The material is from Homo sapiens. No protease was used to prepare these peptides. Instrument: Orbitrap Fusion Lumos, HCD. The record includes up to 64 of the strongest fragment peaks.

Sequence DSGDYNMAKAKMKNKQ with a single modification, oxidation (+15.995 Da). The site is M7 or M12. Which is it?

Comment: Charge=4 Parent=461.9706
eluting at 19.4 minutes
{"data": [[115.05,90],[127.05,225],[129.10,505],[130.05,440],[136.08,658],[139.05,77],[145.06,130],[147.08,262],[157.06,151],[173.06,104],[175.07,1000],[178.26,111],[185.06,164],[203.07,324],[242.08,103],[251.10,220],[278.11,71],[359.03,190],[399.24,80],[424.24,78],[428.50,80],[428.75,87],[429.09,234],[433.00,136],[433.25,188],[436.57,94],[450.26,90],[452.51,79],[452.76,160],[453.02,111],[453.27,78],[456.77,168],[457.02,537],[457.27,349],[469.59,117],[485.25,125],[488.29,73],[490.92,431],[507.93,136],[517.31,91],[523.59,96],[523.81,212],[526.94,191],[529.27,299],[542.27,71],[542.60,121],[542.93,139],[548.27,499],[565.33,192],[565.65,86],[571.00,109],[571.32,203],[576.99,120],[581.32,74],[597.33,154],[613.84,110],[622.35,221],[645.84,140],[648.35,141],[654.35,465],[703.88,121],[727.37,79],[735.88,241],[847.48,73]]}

Agreement with y7(2+) at 424.24, y9(2+) at 523.81 and y5 at 648.35 is found for M7 but not for M12. M7 carries the modification: DSGDYNM[Oxidation]AKAKMKNKQ.

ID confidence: 0.99
Peak annotations: [(127.05, "internal-SG-H2O"), (130.05, "y1-NH3"), (136.08, "immonium Y"), (145.06, "internal-SG"), (147.08, "y1"), (173.06, "internal-GD"), (175.07, "a2"), (185.06, "b2-H2O"), (203.07, "b2"), (242.08, "b3-H2O"), (278.11, "internal-YN"), (424.24, "y7(2+)"), (436.57, "y11(3+)"), (488.29, "y8(2+)"), (490.92, "y12(3+)"), (517.31, "y4"), (523.81, "y9(2+)"), (529.27, "y13(3+)"), (548.27, "y14(3+)"), (565.33, "y10-CH4SO(2+)"), (597.33, "y10(2+)"), (622.35, "y11-CH4SO(2+)"), (645.84, "y11-NH3(2+)"), (648.35, "y5"), (654.35, "y11(2+)"), (703.88, "y12-CH4SO(2+)"), (727.37, "y12-NH3(2+)"), (735.88, "y12(2+)"), (847.48, "y7")]